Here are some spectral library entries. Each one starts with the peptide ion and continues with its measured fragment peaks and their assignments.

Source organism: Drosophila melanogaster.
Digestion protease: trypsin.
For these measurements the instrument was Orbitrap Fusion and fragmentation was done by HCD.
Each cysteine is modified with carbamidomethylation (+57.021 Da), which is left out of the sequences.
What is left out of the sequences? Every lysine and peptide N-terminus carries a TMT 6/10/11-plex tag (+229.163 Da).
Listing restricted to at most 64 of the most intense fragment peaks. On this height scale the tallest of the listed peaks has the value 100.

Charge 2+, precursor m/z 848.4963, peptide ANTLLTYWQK
110.071 | 32%
113.081 | 10%
120.081 | 24%
120.274 | 10%
122.454 | 8%
136.076 | 37% [Y immonium]
159.091 | 11% [W immonium]
175.118 | 18%
188.160 | 10%
219.546 | 10%
227.955 | 18%
227.965 | 26%
230.170 | 100% [tag ion]
244.399 | 9%
248.180 | 11%
302.556 | 9%
320.537 | 9%
321.192 | 10%
323.171 | 10%
326.185 | 9%
345.340 | 11%
357.091 | 9%
376.276 | 33% [y1]
445.325 | 12%
488.303 | 11% [a3]
503.284 | 14%
504.336 | 16% [y2]
516.299 | 21% [b3]
569.973 | 9%
585.529 | 9%
593.002 | 9%
629.383 | 42% [b4]
690.417 | 10% [y3]
742.469 | 18% [b5]
748.842 | 14%
844.516 | 16%
854.480 | 15%
954.523 | 14% [y5]
989.567 | 14%
1095.936 | 11%
1215.941 | 9%
Confidence in the match: 99%

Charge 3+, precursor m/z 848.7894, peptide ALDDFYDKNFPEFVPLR
110.071 | 35%
120.081 | 91% [F immonium]
136.076 | 55% [Y immonium]
159.091 | 20%
171.076 | 14%
175.119 | 32% [y1]
183.149 | 16%
197.128 | 12%
213.087 | 17%
217.082 | 12%
227.958 | 33%
230.170 | 100% [tag ion]
241.082 | 14%
258.108 | 50%
259.093 | 11%
273.212 | 15% [a1]
287.001 | 13%
301.207 | 18% [b1]
304.114 | 13%
368.229 | 18% [y3-NH3]
371.192 | 12%
376.275 | 55%
383.194 | 13%
385.255 | 15% [y3]
447.313 | 21%
448.742 | 12%
527.620 | 22%
529.319 | 16% [b3]
570.381 | 17%
572.324 | 15%
572.396 | 31%
636.324 | 23%
641.351 | 16%
644.346 | 17% [b4]
710.415 | 12%
712.457 | 26%
719.391 | 32%
721.411 | 12%
722.408 | 20%
734.449 | 12%
738.933 | 26%
755.394 | 13%
770.905 | 15% [b9++]
773.391 | 11%
774.392 | 13%
783.390 | 65%
790.925 | 34%
791.416 | 14% [b5]
832.476 | 22%
840.460 | 16% [y7-NH3]
850.451 | 12%
857.487 | 23% [y7]
896.473 | 43%
943.490 | 24%
951.514 | 24%
953.494 | 30%
957.989 | 20%
978.504 | 13%
979.511 | 17%
1003.539 | 14%
1056.634 | 18%
1092.598 | 14%
1194.118 | 18%
1196.121 | 16%
Confidence in the match: 99%

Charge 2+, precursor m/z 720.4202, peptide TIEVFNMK
110.071 | 56%
120.081 | 17% [F immonium]
136.075 | 10%
146.350 | 7%
154.690 | 7%
159.097 | 8%
173.149 | 8%
175.119 | 15%
175.156 | 11%
178.902 | 7%
195.088 | 15%
227.962 | 37%
230.170 | 100% [tag ion]
275.506 | 8%
306.159 | 19%
317.215 | 7%
329.238 | 8%
331.218 | 30% [b1]
349.244 | 19%
360.969 | 7%
376.275 | 38% [y1]
377.238 | 44%
391.546 | 7%
407.215 | 6%
410.051 | 7%
444.301 | 12% [b2]
450.258 | 8%
490.321 | 25%
507.317 | 8% [y2]
514.234 | 9%
517.387 | 8%
545.349 | 12% [a3]
563.376 | 8%
573.344 | 37% [b3]
588.189 | 7%
591.370 | 45%
621.358 | 12% [y3]
672.413 | 12% [b4]
692.419 | 29%
708.375 | 8%
756.612 | 7%
768.428 | 23% [y4]
819.486 | 12% [b5]
981.225 | 7%
1095.858 | 11%
1164.737 | 8%
1281.711 | 17%
1284.724 | 9%
Confidence in the match: 99%

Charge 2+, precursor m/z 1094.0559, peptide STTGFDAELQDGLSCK
110.071 | 5%
115.087 | 5%
119.175 | 5%
120.081 | 8% [F immonium]
138.055 | 8%
168.065 | 5%
173.149 | 5%
175.119 | 18%
176.159 | 6%
186.153 | 7%
188.159 | 13%
227.954 | 9%
227.965 | 17%
230.170 | 100% [tag ion]
236.165 | 5%
289.207 | 10% [a1]
301.243 | 11%
317.202 | 15% [b1]
329.240 | 18%
334.138 | 6% [internal FDA]
376.275 | 31% [y1]
383.435 | 5%
390.254 | 12% [a2]
418.250 | 17% [b2]
457.252 | 8%
467.766 | 4%
476.210 | 13%
476.307 | 9%
519.298 | 15% [b3]
536.305 | 17% [y2]
576.318 | 14% [b4]
623.337 | 26% [y3]
662.738 | 6%
687.405 | 6%
695.393 | 10% [a5]
723.388 | 7% [b5]
735.388 | 6%
758.476 | 11%
786.474 | 5%
793.443 | 56% [y5]
838.414 | 66% [b6]
908.468 | 23% [y6]
909.453 | 18% [b7]
1036.526 | 14% [y7]
1038.497 | 32% [b8]
1072.039 | 6%
1105.458 | 7%
1149.614 | 16% [y8]
1151.576 | 15% [b9]
1278.666 | 5% [y9]
1279.630 | 7% [b10]
1349.695 | 17% [y10]
1379.516 | 5%
1394.665 | 26% [b11]
1401.599 | 15%
1464.721 | 7% [y11]
1555.257 | 6%
1560.772 | 5%
1564.764 | 8% [b13]
1568.332 | 5%
1711.765 | 6%
1992.943 | 6%
2028.984 | 14%
2031.959 | 8%
Confidence in the match: 99%